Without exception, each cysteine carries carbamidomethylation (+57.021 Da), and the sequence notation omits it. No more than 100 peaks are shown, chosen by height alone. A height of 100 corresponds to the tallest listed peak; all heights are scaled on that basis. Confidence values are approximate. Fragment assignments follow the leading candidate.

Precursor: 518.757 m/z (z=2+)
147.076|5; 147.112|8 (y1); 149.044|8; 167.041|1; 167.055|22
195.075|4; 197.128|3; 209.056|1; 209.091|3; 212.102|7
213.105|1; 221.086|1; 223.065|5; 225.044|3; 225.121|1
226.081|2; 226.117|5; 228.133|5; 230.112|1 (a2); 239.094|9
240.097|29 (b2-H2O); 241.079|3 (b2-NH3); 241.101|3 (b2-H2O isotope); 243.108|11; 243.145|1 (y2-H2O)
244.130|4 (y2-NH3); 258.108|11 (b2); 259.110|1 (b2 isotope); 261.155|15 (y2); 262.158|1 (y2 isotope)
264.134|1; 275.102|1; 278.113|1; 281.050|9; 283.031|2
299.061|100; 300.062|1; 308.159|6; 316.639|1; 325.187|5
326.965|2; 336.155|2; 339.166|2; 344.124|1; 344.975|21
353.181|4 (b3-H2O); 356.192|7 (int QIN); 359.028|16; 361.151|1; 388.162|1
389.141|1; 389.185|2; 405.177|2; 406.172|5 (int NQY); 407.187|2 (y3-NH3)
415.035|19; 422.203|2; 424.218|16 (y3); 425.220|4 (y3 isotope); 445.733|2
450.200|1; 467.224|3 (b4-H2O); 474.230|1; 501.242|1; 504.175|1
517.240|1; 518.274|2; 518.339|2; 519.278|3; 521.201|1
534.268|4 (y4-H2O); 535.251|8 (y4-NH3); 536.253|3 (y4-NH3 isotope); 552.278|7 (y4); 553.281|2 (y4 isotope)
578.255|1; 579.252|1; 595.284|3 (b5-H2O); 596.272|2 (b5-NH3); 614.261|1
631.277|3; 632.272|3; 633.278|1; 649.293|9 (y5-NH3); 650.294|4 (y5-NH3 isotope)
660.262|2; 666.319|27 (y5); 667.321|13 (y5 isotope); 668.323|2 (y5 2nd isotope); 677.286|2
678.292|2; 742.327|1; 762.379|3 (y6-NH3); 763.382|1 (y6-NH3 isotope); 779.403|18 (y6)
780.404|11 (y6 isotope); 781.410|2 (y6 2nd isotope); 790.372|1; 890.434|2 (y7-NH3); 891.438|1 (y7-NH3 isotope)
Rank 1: EQINQYNK
Probability: 99%
Alternatives: none found
Elemental formula: C44H69N13O16; Theoretical neutral mass: 1035.4985 Da; Share of listed intensity explained: 42%; Organism: Bdellovibrio bacteriovorus; Measured neutral mass: 1035.499 Da

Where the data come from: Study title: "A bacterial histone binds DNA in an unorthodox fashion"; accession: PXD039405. Digestion: trypsin. Fragmented by HCD.